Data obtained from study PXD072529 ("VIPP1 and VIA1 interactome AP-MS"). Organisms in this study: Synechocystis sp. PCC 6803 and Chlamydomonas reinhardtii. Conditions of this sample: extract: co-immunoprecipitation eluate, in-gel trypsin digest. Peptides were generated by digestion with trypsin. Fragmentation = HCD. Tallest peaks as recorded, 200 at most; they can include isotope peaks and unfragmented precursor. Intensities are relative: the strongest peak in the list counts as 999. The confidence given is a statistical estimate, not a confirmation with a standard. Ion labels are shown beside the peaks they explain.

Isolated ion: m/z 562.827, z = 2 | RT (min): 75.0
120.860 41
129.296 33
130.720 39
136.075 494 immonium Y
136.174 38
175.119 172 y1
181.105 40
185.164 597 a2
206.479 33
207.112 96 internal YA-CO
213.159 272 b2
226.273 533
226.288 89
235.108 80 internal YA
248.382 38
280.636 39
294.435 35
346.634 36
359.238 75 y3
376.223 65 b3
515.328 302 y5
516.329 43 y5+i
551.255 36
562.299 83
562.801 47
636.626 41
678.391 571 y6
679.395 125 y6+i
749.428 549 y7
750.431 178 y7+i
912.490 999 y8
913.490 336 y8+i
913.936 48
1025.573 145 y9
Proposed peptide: VLYAYGVLAR
Estimated confidence: 0.99
Modified residues: none
Calculated monoisotopic mass: 1123.6390 Da
Intensity explained: 80%
Bonds covered: 7 of 9
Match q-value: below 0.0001
Protein's organism: Chlamydomonas reinhardtii
Precursor neutral mass: 1123.639 Da
Order not shown by the fragments: G6-V7, L8-A9